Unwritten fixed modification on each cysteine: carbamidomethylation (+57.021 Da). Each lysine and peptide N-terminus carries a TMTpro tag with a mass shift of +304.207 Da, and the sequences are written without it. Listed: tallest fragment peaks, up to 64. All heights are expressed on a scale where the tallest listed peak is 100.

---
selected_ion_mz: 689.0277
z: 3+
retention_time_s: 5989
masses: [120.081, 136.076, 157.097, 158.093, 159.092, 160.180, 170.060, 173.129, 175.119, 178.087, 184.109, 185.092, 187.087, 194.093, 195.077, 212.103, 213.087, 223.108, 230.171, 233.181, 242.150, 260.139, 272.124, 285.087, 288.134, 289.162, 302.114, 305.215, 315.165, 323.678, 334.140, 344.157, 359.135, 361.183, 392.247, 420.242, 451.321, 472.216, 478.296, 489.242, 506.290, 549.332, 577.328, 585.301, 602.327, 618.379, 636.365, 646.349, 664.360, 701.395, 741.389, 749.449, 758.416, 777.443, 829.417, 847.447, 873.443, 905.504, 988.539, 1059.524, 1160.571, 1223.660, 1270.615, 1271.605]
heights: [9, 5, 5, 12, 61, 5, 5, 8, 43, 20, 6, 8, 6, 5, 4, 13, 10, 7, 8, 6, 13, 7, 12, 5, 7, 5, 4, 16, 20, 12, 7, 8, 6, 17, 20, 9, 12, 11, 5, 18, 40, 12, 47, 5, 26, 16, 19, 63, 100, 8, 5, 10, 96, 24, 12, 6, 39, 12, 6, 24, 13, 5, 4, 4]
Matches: {"SNASIQTWDGVLQGER": "99%"}
Theoretical neutral mass: 2064.0561 Da | Intensity explained: 78% | Bond coverage: 14 of 15 | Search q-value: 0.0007 | Protein: Double-stranded RNA-specific editase 1 (Adarb1, P51400) | Position in protein: 505-520 | Species: Rattus norvegicus | Observed mass: 2064.061 Da | Order not fixed by the main ion series: G14-E15
Fragment matches: 157.097 = int. GV | 158.093 = y1-NH3 | 159.092 = imm W | 175.119 = y1 | 242.150 = int. IQ | 260.139 = int. TW-CO | 272.124 = int. DGV | 288.134 = int. TW | 302.114 = int. WD | 305.215 = intact tag | 344.157 = y3-NH3 | 359.135 = int. WDG | 361.183 = y3 | 392.247 = b1 | 472.216 = y4-NH3 | 478.296 = a2 | 489.242 = y4 | 506.290 = b2 | 549.332 = a3 | 577.328 = b3 | 585.301 = y5-NH3 | 602.327 = y5 | 636.365 = a4 | 646.349 = b4-H2O | 664.360 = b4 | 701.395 = y6 | 741.389 = y7-NH3 | 749.449 = a5 | 758.416 = y7 | 777.443 = b5 | 873.443 = y8 | 905.504 = b6 | 988.539 = b7-H2O | 1059.524 = y9 | 1160.571 = y10 | 1270.615 = y11-H2O | 1271.605 = y11-NH3

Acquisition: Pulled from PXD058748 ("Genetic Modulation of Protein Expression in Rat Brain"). The sample was prepared from Rattus norvegicus. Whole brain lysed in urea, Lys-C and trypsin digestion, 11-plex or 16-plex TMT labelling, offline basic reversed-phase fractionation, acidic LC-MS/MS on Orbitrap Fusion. Experimental condition: material: whole brain. Peptides were generated by digestion with trypsin. Recorded with HCD fragmentation (instrument: Orbitrap Fusion).